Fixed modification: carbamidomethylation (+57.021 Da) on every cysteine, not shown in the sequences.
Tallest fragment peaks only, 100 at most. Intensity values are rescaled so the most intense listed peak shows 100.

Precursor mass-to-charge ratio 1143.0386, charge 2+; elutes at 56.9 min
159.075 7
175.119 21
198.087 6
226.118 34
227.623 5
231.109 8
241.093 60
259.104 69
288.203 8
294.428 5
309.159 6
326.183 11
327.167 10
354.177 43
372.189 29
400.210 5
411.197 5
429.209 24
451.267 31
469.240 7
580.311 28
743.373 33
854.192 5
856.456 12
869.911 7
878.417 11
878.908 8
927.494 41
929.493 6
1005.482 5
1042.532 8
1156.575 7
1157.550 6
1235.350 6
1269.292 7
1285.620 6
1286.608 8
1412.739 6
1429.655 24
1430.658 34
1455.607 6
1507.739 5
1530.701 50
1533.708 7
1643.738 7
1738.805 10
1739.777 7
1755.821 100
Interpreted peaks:
m/z 175.119: y1
m/z 288.203: y2
m/z 451.267: y3
m/z 580.311: y4
m/z 743.373: y5
m/z 856.456: y6
m/z 927.494: y7
m/z 1042.532: y8
m/z 1156.575: y9
m/z 1285.620: y10
m/z 1429.655: y12
m/z 1530.701: y13
m/z 1755.821: y15
m/z 878.417: y15++
m/z 259.104: b3
m/z 372.189: b4
m/z 429.209: b5
m/z 1738.805: y15-NH3
m/z 869.911: y15-NH3++
m/z 1005.482: y18-NH3++
m/z 241.093: b3-H2O
m/z 354.177: b4-H2O
m/z 411.197: b5-H2O
m/z 231.109: a3
m/z 159.075: internal GT
m/z 226.118: internal PQ
m/z 309.159: internal TPQ-H2O
m/z 327.167: internal TPQ
m/z 1430.658: y12 13C
Peptide candidates:
  [Carbamyl]-GGTLGTPQTGSENDALYEYLR: very strong
Mods: carbamylation on the N-terminus
Formula: C97H149N27O37
Explained intensity: 85%
Protein's organism: Homo sapiens
Residues whose order the peaks leave open: G1-T3, P7-Q8, G10-S11

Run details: The biological source of the sample is Homo sapiens. Conditions of this sample: material: lung tissue; clinical group: adjacent non-tumor lung; method: label-free LC-MS/MS, Q Exactive, basic reversed-phase fractionation; fraction: bRPLC fraction 03. Protein cleavage by trypsin. Tandem mass spectra were obtained by HCD.